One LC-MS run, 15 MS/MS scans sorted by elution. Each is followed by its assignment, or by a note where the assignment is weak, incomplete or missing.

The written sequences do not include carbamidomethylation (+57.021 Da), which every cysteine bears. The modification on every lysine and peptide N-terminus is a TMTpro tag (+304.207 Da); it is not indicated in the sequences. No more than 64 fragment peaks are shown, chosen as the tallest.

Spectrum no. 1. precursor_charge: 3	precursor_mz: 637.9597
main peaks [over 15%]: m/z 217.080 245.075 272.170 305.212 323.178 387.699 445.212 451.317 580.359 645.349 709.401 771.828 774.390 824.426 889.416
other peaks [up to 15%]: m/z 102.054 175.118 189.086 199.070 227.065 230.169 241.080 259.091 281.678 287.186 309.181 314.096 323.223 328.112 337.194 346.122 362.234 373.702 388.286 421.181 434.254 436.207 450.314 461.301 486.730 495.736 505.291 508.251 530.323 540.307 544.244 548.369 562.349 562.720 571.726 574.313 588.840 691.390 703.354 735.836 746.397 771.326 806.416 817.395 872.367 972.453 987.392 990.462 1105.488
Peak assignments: 451.32 is y1 +K, 580.36 is y2 +E, 709.40 is y3 +E, 824.43 is y4 +D, 362.23 is b1 +G, 461.30 is b2 +V, 872.37 is b5 +S[Phospho]DE, 987.39 is b6 +D, 562.35 is y2-H2O, 281.68 is y2-H2O++, 691.39 is y3-H2O, 806.42 is y4-H2O, 530.32 is b3-H3PO4, 645.35 is b4-H3PO4, 774.39 is b5-H3PO4, 889.42 is b6-H3PO4, 990.46 is b7-H3PO4, 1105.49 is b8-H3PO4, 189.09 is int. DT-CO, 199.07 is int. DT-H2O, 217.08 is int. DT, 227.07 is int. DE-H2O, 241.08 is int. EE-H2O, 245.08 is int. DE, 259.09 is int. EE, 328.11 is int. EDT-H2O, 346.12 is int. EDT, 102.05 is Imm-E, 305.21 is cleaved tag
Sequence: GVS[Phospho]DEDTDEEK [secure]
Mass error: -3.7 ppm

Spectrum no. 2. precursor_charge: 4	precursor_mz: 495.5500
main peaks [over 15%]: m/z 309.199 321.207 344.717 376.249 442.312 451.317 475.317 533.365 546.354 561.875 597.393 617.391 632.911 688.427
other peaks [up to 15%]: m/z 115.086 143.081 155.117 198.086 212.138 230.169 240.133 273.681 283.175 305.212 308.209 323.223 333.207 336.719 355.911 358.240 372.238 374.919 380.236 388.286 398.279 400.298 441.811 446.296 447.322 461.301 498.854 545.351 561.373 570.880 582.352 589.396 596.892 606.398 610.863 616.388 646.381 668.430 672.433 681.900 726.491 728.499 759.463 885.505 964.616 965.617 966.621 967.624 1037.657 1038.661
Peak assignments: 451.32 is y1 +K, 442.31 is y2++ +K, 498.85 is y3++ +L, 582.35 is y4++ +S[Phospho], 610.86 is y5++ +G, 646.38 is y6++ +A, 681.90 is y7++ +A, 376.25 is b1 +A, 475.32 is b2 +V, 546.35 is b3 +A, 617.39 is b4 +A, 688.43 is b5 +A, 759.46 is b6 +A, 533.37 is y4-H3PO4++, 561.88 is y5-H3PO4++, 597.39 is y6-H3PO4++, 632.91 is y7-H3PO4++, 668.43 is y8-H3PO4++, 885.51 is b8-H3PO4, 447.32 is a2, 589.40 is a4, 115.09 is int. AA-CO, 143.08 is int. AA, 305.21 is cleaved tag
Sequence: AVAAAAGS[Phospho]LKK [secure]
Mass error: -4.5 ppm

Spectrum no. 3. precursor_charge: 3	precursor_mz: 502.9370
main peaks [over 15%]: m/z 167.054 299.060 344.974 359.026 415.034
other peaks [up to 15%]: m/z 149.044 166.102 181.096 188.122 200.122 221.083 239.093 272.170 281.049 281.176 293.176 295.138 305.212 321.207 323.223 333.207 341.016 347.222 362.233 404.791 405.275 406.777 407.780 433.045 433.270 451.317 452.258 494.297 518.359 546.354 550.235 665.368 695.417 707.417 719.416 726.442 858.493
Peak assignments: 272.17 is y2 +PR, 550.24 is y4 +PT[Phospho], 362.23 is b1 +G, 433.27 is b2 +A, 546.35 is b3 +L, 858.49 is b6 +PTN, 452.26 is y4-H3PO4, 665.37 is y6-H3PO4, 726.44 is b5-H2O, 405.28 is a2, 518.36 is a3, 305.21 is cleaved tag
Sequence: GALPTNVPT[Phospho]PR [probable]
Mass error: -2.4 ppm

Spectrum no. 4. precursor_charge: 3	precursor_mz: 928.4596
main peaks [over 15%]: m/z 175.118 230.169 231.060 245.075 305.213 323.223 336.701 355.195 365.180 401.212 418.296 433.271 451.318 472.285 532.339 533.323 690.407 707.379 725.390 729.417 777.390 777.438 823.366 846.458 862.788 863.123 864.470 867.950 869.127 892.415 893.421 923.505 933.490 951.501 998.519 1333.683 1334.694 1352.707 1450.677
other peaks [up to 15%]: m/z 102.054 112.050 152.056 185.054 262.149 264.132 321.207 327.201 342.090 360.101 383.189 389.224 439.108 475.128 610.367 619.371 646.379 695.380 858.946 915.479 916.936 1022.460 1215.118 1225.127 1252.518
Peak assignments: 175.12 is y1 +R, 262.15 is y2 +S, 472.29 is y4 +PL, 823.37 is y7 +PSS[Phospho], 1450.68 is y14, 916.94 is y18++, 433.27 is b1 +Q, 532.34 is b2 +V, 619.37 is b3 +S, 690.41 is b4 +A, 777.44 is b5 +S, 864.47 is b6 +S, 951.50 is b7 +S, 1333.68 is b11, 725.39 is y7-H3PO4, 998.52 is y10-H3PO4, 1352.71 is y14-H3PO4, 867.95 is y18-H3PO4++, 846.46 is b6-H2O, 933.49 is b7-H2O, 923.51 is a7, 355.20 is int. PSGL, 383.19 is int. PPST, 305.21 is cleaved tag, 1334.69 is b11 isotope
Sequence: QVSASSSPPSTPSGLSSVPSS[Phospho]PLSR [probable] / QVSASSSPPSTPSGLSSVPS[Phospho]SPLSR [outside chance]
Mass error: -5.1 ppm

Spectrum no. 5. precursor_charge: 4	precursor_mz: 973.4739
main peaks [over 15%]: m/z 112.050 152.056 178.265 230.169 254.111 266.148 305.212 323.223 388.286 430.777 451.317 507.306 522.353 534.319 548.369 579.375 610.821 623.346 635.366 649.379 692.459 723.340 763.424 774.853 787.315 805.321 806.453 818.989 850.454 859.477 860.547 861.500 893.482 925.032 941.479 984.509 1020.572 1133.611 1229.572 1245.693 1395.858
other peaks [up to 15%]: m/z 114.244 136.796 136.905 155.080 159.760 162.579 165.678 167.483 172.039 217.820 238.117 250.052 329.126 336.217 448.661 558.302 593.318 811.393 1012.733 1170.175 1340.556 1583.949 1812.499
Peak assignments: 451.32 is y1 +K, 522.35 is y2 +A, 579.38 is y3 +G, 692.46 is y4 +L, 860.55 is y6 +PA, 430.78 is y6++, 1020.57 is y7 +C, 1245.69 is y10 +PGA, 623.35 is y10++, 534.32 is b3 +SAA, 635.37 is b4 +T, 763.42 is b5 +Q, 850.45 is b6 +S, 1133.61 is b9 +PSV, 984.51 is y20-H3PO4++, 155.08 is int. PG, 329.13 is int. ACP, 305.21 is cleaved tag
Sequence: SAATQSPSVSSSSSGAEPSALGGGGGS[Phospho]PGACPALGAK [uncertain] / SAATQSPSVSSSSSGAEPS[Phospho]ALGGGGGSPGACPALGAK [outside chance] / SAATQSPSVSSSS[Phospho]SGAEPSALGGGGGSPGACPALGAK [outside chance] / SAATQSPSVSSSSS[Phospho]GAEPSALGGGGGSPGACPALGAK [outside chance]

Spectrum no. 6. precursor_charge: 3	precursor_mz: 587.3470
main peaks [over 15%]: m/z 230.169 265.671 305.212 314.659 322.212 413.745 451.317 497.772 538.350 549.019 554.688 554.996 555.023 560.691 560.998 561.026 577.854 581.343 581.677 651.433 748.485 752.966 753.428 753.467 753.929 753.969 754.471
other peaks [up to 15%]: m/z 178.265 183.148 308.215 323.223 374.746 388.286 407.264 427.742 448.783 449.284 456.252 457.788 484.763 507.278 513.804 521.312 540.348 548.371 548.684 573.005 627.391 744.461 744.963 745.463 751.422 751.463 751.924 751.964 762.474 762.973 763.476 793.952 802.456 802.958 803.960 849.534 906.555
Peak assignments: 451.32 is y1 +K, 538.35 is y2 +S, 651.43 is y3 +L, 748.49 is y4 +P, 374.75 is y4++, 849.53 is y5 +T, 906.56 is y6 +G, 314.66 is b2++ +RS[Phospho], 427.74 is b4++ +IL, 456.25 is b5++ +G, 265.67 is b2-H3PO4++, 322.21 is b3-H3PO4++, 407.26 is b5-H3PO4++, 457.79 is b6-H3PO4++, 497.77 is b6-H2O++, 554.69 is precursor-H3PO4+++, 581.34 is precursor-H2O+++, 305.21 is cleaved tag
Sequence: RS[Phospho]ILGTPLSK [secure]
Mass error: -3.5 ppm

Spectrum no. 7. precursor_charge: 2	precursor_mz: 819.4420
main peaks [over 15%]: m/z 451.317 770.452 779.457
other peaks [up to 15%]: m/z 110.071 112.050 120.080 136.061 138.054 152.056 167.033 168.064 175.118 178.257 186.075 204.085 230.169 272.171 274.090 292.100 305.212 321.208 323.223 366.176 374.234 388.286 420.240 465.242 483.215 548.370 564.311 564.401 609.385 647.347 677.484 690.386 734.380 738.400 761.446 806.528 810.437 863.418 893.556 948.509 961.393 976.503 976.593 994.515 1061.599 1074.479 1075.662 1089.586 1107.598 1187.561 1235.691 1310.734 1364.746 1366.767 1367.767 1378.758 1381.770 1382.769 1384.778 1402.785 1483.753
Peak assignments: 451.32 is y1 +K, 564.40 is y2 +L, 677.48 is y3 +L, 806.53 is y4 +E, 893.56 is y5 +S, 465.24 is b1 +C, 564.31 is b2 +V, 961.39 is b5 +T[Phospho]SE, 1074.48 is b6 +L, 1187.56 is b7 +L, 976.59 is y6-H3PO4, 1075.66 is y7-H3PO4, 647.35 is b3-H3PO4, 734.38 is b4-H3PO4, 863.42 is b5-H3PO4, 976.50 is b6-H3PO4, 1089.59 is b7-H3PO4, 770.45 is precursor-H3PO4++, 810.44 is precursor-H2O++, 305.21 is cleaved tag
Sequence: CVT[Phospho]SELLK [secure]
Mass error: -3.8 ppm

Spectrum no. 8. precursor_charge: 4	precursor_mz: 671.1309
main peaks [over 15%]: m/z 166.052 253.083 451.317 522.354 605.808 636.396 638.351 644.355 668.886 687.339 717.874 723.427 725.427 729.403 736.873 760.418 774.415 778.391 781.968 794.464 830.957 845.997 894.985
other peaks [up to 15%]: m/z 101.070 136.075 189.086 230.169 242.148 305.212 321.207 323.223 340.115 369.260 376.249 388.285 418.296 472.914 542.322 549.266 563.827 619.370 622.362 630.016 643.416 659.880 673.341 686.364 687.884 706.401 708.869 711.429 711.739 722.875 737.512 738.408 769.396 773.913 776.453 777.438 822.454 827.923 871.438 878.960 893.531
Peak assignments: 451.32 is y1 +K, 522.35 is y2 +A, 636.40 is y3 +N, 723.43 is y4 +S, 794.46 is y5 +A, 893.53 is y6 +V, 737.51 is b1 +K, 369.26 is b1++, 717.87 is b8++, 774.42 is b9++ +L, 830.96 is b10++ +I, 894.99 is b11++ +Q, 619.37 is y3-NH3, 706.40 is y4-NH3, 776.45 is y5-H2O, 777.44 is y5-NH3, 668.89 is b8-H3PO4++, 708.87 is b8-H2O++, 725.43 is b9-H3PO4++, 781.97 is b10-H3PO4++, 846.00 is b11-H3PO4++, 189.09 is int. TS, 242.15 is int. IQ, 101.07 is Imm-Q, 305.21 is cleaved tag
Sequence: KPSS[Phospho]TTSGLIQVASNAK [outside chance] / KPS[Phospho]STTSGLIQVASNAK [outside chance] / KPSSTTS[Phospho]GLIQVASNAK [outside chance] / KPSST[Phospho]TSGLIQVASNAK [outside chance]

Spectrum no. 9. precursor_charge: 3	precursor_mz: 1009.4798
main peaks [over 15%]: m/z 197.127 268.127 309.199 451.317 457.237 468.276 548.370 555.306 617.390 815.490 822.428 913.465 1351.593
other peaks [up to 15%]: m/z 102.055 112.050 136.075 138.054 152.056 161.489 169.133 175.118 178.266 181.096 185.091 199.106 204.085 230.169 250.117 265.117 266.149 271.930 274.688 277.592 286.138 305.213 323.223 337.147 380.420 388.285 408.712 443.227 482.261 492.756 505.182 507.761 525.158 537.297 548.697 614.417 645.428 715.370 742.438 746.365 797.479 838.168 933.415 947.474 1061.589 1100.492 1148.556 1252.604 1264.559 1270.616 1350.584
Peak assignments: 451.32 is y1 +K, 548.37 is y2 +P, 274.69 is y2++, 715.37 is y3 +S[Phospho], 408.71 is y4++ +T, 913.47 is y5 +P, 457.24 is y5++, 507.76 is y6++ +T, 468.28 is b1 +Y, 555.31 is b2 +S, 617.39 is y3-H3PO4, 309.20 is y3-H3PO4++, 815.49 is y5-H3PO4, 537.30 is b2-H2O, 822.43 is b5-H3PO4, 1100.49 is b7-H2O, 1270.62 is b9-H3PO4, 1350.58 is b9-H2O, 169.13 is int. PV-CO, 181.10 is int. PT-H2O, 185.09 is int. SP, 197.13 is int. PV, 199.11 is int. PT, 265.12 is int. TY, 268.13 is int. SPT-H2O, 286.14 is int. SPT, 482.26 is int. PTSPV, 136.08 is Imm-Y, 305.21 is cleaved tag
Sequence: YSPTS[Phospho]PTYSPTSPVYTPTS[Phospho]PK [favoured] / YSPT[Phospho]SPTYSPTSPVYTPTS[Phospho]PK [outside chance]

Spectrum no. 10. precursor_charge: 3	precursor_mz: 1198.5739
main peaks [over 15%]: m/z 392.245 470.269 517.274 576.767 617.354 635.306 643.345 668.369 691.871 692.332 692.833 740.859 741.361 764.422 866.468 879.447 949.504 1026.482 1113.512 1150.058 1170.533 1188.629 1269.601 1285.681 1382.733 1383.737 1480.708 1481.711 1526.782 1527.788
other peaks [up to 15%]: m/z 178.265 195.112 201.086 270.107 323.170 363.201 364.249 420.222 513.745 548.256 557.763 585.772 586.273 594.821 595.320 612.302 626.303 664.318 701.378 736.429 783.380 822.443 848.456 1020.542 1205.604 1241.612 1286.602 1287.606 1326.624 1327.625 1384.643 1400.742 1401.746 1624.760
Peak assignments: 470.27 is y4, 668.37 is y6 +PT, 866.47 is y8 +PT, 1286.60 is y12, 692.33 is y13++ +P, 1480.71 is y14 +P, 740.86 is y14++, 1624.76 is y16 +GS, 392.25 is b1 +S, 617.35 is b4 +PGA, 764.42 is b5 +F, 879.45 is b6 +D, 1026.48 is b7 +M[Oxidation], 1113.51 is b8 +S, 1170.53 is b9 +G, 1269.60 is b10 +V, 1326.62 is b11 +G, 848.46 is y8-H2O, 949.50 is y9-H3PO4, 1020.54 is y10-H3PO4, 586.27 is y11-H2O++, 1188.63 is y12-H3PO4, 594.82 is y12-H3PO4++, 1285.68 is y13-H3PO4, 643.35 is y13-H3PO4++, 1382.73 is y14-H3PO4, 691.87 is y14-H3PO4++, 1526.78 is y16-H3PO4, 1205.60 is b10-CH4SO, 364.25 is a1, 736.43 is a5, 1241.61 is a10, 195.11 is int. PP, 201.09 is int. AE, 363.20 is int. PPPA, 595.32 is y12-H3PO4++ isotope, 692.83 is y13++ isotope, 741.36 is y14++ isotope, 1287.61 is y12 isotope, 1327.63 is b11 isotope, 1383.74 is y14-H3PO4 isotope, 1481.71 is y14 isotope, 1527.79 is y16-H3PO4 isotope
Sequence: SPGAFDM[Oxidation]SGVGGSLAESVGSPPPAAT[Phospho]PTPTPPTR [probable]
Mass error: -2.3 ppm

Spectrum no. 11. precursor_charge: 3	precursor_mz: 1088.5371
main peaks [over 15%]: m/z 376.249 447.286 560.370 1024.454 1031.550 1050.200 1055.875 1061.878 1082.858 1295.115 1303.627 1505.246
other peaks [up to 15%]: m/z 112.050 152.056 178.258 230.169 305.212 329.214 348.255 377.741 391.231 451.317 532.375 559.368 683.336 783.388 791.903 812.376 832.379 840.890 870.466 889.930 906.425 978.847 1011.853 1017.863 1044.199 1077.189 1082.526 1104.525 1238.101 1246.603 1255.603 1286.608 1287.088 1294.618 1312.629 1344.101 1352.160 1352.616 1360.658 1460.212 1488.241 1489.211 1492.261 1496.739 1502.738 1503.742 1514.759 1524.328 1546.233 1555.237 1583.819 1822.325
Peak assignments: 906.43 is y9, 1104.53 is y11 +PT, 840.89 is y15++, 1352.62 is y24++, 376.25 is b1 +A, 447.29 is b2 +A, 560.37 is b3 +I, 1583.82 is b12, 870.47 is b13++ +R, 832.38 is y8-NH3, 791.90 is y15-H3PO4++, 1303.63 is y24-H3PO4++, 1344.10 is y24-NH3++, 1031.55 is b16-H3PO4++, 348.26 is a1, 532.38 is a3, 1055.88 is precursor-H3PO4+++, 1082.53 is precursor-H2O+++, 1082.86 is precursor-NH3+++, 391.23 is int. PPPV, 683.34 is int. PPPVYE, 305.21 is cleaved tag
Sequence: AAIPPPVYEEPDRPRS[Phospho]PTGPSNSFLAN [probable]
Mass error: -2.7 ppm

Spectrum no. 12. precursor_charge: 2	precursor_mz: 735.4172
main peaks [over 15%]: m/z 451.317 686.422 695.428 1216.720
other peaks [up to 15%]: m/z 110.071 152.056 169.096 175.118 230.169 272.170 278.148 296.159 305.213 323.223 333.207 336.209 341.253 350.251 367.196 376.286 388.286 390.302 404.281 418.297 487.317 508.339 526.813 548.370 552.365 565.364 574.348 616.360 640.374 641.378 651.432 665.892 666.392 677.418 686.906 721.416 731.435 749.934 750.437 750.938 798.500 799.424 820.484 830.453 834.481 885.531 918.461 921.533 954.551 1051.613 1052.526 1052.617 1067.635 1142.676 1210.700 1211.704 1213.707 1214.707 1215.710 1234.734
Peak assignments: 451.32 is y1 +K, 552.37 is y2 +T, 651.43 is y3 +V, 798.50 is y4 +F, 885.53 is y5 +S, 1052.53 is y6 +S[Phospho], 418.30 is b1 +L, 918.46 is b5, 954.55 is y6-H3PO4, 487.32 is b2-H3PO4, 574.35 is b3-H3PO4, 721.42 is b4-H3PO4, 820.48 is b5-H3PO4, 921.53 is b6-H3PO4, 390.30 is a1, 686.42 is precursor-H3PO4++, 305.21 is cleaved tag
Sequence: LS[Phospho]SFVTK [secure]
Mass error: +0.7 ppm

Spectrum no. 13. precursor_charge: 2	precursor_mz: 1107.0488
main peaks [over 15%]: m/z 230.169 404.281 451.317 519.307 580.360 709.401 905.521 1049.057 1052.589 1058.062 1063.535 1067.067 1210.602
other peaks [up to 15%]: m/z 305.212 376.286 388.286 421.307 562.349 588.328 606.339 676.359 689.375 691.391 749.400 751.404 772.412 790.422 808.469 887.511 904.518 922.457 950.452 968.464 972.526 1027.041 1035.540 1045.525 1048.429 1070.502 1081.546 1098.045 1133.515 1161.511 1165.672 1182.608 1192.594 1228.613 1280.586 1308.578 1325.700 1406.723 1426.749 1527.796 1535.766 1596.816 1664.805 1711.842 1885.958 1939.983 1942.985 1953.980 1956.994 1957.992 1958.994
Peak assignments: 451.32 is y1 +K, 580.36 is y2 +E, 709.40 is y3 +E, 808.47 is y4 +V, 905.52 is y5 +P, 1052.59 is y6 +F, 1165.67 is y7 +L, 1325.70 is y8 +C, 1426.75 is y9 +T, 1527.80 is y10 +T, 404.28 is b1 +V, 519.31 is b2 +D, 1048.43 is b6, 1161.51 is b7 +L, 1308.58 is b8 +F, 562.35 is y2-H2O, 691.39 is y3-H2O, 887.51 is y5-H2O, 1596.82 is y11-H3PO4, 1711.84 is y12-H3PO4, 588.33 is b3-H3PO4, 689.38 is b4-H3PO4, 790.42 is b5-H3PO4, 950.45 is b6-H3PO4, 1063.54 is b7-H3PO4, 1210.60 is b8-H3PO4, 1406.72 is b10-H3PO4, 1535.77 is b11-H3PO4, 1664.81 is b12-H3PO4, 376.29 is a1, 1133.52 is a7, 1280.59 is a8, 1058.06 is precursor-H3PO4++, 1098.05 is precursor-H2O++, 305.21 is cleaved tag
Sequence: VDS[Phospho]TTCLFPVEEK [favoured] / VDST[Phospho]TCLFPVEEK [outside chance]

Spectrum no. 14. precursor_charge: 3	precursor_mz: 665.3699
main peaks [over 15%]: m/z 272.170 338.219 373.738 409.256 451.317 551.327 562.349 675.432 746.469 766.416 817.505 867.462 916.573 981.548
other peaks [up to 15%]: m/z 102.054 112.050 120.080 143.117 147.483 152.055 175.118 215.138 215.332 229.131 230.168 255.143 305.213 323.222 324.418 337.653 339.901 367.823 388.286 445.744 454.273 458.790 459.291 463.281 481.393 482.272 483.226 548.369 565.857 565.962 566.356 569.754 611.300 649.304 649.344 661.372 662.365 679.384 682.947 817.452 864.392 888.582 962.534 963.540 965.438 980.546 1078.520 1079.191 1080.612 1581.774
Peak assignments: 175.12 is y1 +R, 272.17 is y2 +P, 649.30 is y5 +PS[Phospho]I, 864.39 is y7 +SQ, 965.44 is y8 +T, 483.23 is y8++, 1078.52 is y9 +L, 766.42 is y14++, 463.28 is b2 +TG, 562.35 is b3 +V, 675.43 is b4 +L, 746.47 is b5 +A, 817.51 is b6 +A, 916.57 is b7 +V, 255.14 is y2-NH3, 454.27 is y4-H3PO4, 551.33 is y5-H3PO4, 679.38 is y6-H3PO4, 867.46 is y8-H3PO4, 980.55 is y9-H3PO4, 888.58 is a7, 215.14 is int. LT, 305.21 is cleaved tag, 981.55 is y9-H3PO4 isotope
Sequence: TGVLAAVLTSQPS[Phospho]IPR [probable]
Mass error: -2.8 ppm

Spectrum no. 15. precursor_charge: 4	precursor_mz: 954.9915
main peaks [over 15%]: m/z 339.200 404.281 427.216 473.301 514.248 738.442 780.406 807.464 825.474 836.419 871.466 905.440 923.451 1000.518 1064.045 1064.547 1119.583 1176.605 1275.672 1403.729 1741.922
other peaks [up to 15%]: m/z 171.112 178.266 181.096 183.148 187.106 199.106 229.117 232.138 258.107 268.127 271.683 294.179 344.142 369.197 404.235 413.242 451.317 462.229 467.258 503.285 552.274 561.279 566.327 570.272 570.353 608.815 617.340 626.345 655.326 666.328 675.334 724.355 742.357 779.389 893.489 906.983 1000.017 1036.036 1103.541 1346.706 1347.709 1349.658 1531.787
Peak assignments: 232.14 is y2 +GR, 369.20 is y3 +H, 570.27 is y6 +GGS, 780.41 is y8 +PL, 893.49 is y9 +L, 1119.58 is y11 +PE, 1176.61 is y12 +G, 1275.67 is y13 +V, 1346.71 is y14 +A, 1403.73 is y15 +G, 1531.79 is y16 +Q, 1741.92 is y18 +PL, 871.47 is y18++, 906.98 is y19++ +A, 1000.02 is y21++ +GE, 1064.05 is y23++ +GA, 404.28 is b1 +V, 836.42 is b5, 923.45 is b6 +S, 1349.66 is b10, 666.33 is y7-NH3, 473.30 is b2-H3PO4, 570.35 is b3-H3PO4, 738.44 is b5-H3PO4, 825.47 is b6-H3PO4, 905.44 is b6-H2O, 1103.54 is b8-H2O, 171.11 is int. LG, 181.10 is int. PT-H2O, 199.11 is int. PT, 229.12 is int. LD, 258.11 is int. AGE, 339.20 is int. PLQ, 344.14 is int. DVE, 427.22 is int. PTLD, 467.26 is int. PLQGA, 566.33 is int. PLQGAV, 655.33 is int. PTLDVE, 1000.52 is y21++ isotope, 1064.55 is y23++ isotope, 1347.71 is y14 isotope
Sequence: VS[Phospho]PPASPTLDVELGAGEAPLQGAVGPELPLGGSHGR [secure]
Mass error: -1.3 ppm

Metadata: TMT-labelled peptides enriched for phosphopeptides (pS/pT/pY), fractionated, analysed by LC-MS with a 180 min gradient. Experimental condition: fraction: 1. The digesting enzyme was trypsin. MS2 fragmentation method: HCD.